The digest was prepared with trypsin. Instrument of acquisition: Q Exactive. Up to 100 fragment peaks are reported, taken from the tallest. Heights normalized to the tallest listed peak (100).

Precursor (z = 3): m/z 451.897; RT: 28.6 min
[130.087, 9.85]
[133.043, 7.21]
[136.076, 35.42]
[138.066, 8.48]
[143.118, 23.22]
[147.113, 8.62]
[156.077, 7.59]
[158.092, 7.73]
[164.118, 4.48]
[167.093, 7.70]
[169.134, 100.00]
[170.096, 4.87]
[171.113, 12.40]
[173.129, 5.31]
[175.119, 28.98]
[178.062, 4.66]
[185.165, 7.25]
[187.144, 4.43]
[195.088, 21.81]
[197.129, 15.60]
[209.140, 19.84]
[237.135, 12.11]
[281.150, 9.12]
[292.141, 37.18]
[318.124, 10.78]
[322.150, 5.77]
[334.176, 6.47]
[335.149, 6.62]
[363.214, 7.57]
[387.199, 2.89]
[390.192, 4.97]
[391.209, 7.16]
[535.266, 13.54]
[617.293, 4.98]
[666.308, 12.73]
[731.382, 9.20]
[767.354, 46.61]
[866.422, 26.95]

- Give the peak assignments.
  175.12 -> y1 +R, 335.15 -> y2 +C[Carbamidomethyl], 535.27 -> y4 +SI, 666.31 -> y5 +M, 767.35 -> y6 +T, 866.42 -> y7 +V, 197.13 -> b2 +PV, 158.09 -> y1-NH3, 318.12 -> y2-NH3, 169.13 -> a2, 167.09 -> internal GH-CO, 195.09 -> internal GH, 209.14 -> internal HV-CO, 237.14 -> internal HV, 292.14 -> internal PGH, 391.21 -> internal VPGH, 133.04 -> imm C(cam)

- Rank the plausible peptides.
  {"PVPGHVTMSIC[Carbamidomethyl]R": 0.99}